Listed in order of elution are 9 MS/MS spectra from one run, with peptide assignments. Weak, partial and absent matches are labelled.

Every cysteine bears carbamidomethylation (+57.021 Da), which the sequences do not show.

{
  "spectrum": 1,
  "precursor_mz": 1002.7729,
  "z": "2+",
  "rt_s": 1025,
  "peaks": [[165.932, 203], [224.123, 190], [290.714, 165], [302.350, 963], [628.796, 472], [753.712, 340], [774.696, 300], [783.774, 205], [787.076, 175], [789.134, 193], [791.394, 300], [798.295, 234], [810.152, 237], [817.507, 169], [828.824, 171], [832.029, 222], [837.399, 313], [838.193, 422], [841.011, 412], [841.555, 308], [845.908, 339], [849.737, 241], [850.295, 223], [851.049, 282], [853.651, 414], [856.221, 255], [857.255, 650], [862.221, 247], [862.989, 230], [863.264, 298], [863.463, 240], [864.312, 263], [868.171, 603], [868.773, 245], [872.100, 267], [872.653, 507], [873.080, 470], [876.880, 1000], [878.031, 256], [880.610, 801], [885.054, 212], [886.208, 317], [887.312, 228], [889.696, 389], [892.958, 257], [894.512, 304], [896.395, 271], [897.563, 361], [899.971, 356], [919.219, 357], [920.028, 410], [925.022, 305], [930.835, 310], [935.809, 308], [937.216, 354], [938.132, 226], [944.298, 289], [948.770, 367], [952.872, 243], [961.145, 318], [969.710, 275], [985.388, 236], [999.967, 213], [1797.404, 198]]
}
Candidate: not identified

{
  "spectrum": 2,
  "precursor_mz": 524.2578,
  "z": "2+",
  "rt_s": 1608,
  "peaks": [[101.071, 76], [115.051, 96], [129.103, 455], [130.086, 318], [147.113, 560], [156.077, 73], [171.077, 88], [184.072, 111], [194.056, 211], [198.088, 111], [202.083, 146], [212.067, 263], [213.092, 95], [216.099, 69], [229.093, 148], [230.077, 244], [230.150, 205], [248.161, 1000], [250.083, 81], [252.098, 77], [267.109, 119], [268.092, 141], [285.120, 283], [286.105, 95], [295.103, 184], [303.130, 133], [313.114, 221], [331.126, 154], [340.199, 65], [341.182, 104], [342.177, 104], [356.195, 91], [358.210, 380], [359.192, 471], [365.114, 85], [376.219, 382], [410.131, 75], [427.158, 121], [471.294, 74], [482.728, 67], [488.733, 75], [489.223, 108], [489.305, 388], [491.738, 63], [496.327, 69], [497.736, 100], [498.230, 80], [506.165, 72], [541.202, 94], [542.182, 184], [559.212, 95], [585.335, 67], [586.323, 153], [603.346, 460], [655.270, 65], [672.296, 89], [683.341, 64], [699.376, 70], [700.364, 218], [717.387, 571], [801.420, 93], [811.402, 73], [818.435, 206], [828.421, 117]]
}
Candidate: unassigned

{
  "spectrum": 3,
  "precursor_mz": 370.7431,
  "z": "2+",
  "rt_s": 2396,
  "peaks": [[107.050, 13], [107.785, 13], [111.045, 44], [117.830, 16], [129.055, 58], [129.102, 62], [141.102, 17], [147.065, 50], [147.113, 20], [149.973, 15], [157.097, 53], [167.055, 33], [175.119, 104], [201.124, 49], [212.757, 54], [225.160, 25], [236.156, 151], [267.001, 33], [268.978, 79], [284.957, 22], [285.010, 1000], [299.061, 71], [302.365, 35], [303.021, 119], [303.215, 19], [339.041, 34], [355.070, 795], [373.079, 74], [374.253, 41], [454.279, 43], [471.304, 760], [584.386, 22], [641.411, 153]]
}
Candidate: LGVPARK
ID confidence: 70%
Fragment matches: 147.113 = y1 | 303.215 = y2 | 374.253 = y3 | 471.304 = y4 | 236.156 = y4(2+) | 129.102 = y1-18 | 454.279 = y4-17

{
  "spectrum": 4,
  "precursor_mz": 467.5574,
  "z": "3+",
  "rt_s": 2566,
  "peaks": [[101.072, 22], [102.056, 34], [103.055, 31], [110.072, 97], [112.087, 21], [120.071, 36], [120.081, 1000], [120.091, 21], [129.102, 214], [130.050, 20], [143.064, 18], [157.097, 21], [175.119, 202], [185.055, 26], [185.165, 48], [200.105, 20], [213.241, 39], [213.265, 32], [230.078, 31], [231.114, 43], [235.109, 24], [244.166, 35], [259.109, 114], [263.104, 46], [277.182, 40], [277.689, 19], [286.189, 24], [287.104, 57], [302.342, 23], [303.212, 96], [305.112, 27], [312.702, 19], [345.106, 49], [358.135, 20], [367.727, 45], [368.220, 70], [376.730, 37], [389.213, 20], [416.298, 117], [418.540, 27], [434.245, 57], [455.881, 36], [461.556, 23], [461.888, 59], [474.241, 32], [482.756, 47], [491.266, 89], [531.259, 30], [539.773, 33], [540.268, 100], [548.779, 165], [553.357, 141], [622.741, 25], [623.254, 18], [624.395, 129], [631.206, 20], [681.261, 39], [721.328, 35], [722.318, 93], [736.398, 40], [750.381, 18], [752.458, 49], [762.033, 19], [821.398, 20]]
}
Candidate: no reliable match

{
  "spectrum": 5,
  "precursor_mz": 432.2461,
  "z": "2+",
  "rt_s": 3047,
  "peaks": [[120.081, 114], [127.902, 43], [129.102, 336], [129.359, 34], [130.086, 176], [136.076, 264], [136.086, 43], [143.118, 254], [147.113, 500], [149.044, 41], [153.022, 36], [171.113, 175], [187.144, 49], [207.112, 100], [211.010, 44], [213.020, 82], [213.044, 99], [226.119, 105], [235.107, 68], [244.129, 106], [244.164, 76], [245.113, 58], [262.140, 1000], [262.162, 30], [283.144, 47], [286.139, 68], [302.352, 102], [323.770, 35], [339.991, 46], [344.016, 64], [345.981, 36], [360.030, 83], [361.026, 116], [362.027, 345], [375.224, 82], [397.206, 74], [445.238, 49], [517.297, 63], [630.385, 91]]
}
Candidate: none found

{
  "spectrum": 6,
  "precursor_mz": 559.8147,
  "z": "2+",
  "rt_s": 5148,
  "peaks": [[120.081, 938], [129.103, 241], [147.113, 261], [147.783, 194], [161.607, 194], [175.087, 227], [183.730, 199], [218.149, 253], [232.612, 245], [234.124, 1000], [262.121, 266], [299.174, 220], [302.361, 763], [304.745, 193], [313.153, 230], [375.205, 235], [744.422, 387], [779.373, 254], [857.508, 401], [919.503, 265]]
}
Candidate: NFIELGQLGK
ID confidence: 65%
Fragment matches: 147.113 = y1 | 744.422 = y7 | 857.508 = y8 | 262.121 = b2 | 375.205 = b3 | 129.103 = y1-18 | 234.124 = a2 | 299.174 = int. LGQ | 120.081 = imm F

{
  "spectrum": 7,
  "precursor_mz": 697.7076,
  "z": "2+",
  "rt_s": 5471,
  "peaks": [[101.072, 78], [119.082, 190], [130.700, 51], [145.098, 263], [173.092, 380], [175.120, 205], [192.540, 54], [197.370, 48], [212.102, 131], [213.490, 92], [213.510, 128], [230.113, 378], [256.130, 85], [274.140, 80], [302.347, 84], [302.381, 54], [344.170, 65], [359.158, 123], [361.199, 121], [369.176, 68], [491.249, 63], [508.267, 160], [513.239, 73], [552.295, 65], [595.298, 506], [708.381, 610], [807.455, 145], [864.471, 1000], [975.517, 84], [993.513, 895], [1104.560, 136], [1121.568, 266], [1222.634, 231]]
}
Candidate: unknown

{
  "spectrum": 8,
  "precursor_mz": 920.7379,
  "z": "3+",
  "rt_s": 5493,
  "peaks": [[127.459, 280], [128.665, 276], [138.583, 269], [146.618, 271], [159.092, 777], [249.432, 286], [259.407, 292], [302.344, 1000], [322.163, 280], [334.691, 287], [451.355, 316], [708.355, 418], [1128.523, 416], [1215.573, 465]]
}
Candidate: ETNCDIM[Oxidation]THQLWSGAEYVDSLM[Oxidation]K
ID confidence: 60%
Fragment matches: 708.355 = y6 | 1128.523 = y10 | 1215.573 = y11 | 159.092 = imm W

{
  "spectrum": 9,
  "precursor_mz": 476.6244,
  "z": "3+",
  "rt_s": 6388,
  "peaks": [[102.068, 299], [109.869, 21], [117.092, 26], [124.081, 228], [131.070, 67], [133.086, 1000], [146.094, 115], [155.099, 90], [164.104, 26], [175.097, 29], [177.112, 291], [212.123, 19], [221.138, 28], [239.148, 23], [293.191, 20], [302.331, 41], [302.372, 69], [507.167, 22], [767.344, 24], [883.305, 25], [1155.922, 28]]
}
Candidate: unknown

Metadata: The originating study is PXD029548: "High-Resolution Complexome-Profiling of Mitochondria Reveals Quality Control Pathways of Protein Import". Species of origin: Saccharomyces cerevisiae. Mitochondria (1 mg) isolated by differential centrifugation, solubilised in 1% digitonin, separated by blue native gradient PAGE, cryo-sliced (300 µm); slices digested and analysed by LC-MS/MS on an Orbitrap Exploris 480. Experimental condition: material: isolated mitochondria; extract: digitonin-solubilised protein complexes, blue native gel slice; fraction: gel slice 113. The digest was prepared with trypsin. The experiment used Orbitrap Exploris 480 as its mass spectrometer.